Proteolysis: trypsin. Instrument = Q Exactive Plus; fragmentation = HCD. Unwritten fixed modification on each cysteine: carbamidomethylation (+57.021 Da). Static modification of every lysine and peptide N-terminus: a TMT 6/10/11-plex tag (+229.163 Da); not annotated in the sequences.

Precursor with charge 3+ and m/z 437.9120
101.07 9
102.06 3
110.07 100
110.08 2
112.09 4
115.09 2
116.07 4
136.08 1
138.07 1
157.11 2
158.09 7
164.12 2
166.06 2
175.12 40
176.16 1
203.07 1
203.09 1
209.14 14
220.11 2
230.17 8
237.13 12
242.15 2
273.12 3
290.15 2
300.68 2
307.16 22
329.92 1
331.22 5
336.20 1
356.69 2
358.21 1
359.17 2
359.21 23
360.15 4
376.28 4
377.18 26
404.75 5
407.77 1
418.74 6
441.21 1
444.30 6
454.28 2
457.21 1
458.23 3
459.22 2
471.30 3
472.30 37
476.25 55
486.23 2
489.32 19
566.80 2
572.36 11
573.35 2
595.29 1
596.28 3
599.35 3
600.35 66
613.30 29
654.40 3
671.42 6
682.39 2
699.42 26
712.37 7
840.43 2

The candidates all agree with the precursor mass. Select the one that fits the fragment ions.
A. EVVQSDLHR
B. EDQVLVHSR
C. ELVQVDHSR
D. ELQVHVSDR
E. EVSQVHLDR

Answer: D

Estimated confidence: firm, 99%
Ion assignments:
101.07	imm. Q
102.06	imm. E
110.07	imm. H
112.09	imm. R-NH3
157.11	y1-H2O
158.09	y1-NH3
175.12	y1
203.07	int. SD
209.14	int. VH-CO
230.17	intact tag
237.13	int. VH
242.15	int. LQ
273.12	y2-NH3
290.15	y2
307.16	y5(2+)
331.22	a1
336.20	int. VHV
356.69	y6(2+)
359.17	y3-H2O
359.21	b1
360.15	y3-NH3
377.18	y3
418.74	b5(2+)
444.30	a2
454.28	b2-H2O
458.23	y4-H2O
459.22	y4-NH3
472.30	b2
476.25	y4
572.36	a3
595.29	y5-H2O
596.28	y5-NH3
600.35	b3
613.30	y5
671.42	a4
682.39	b4-NH3
699.42	b4
712.37	y6
840.43	y7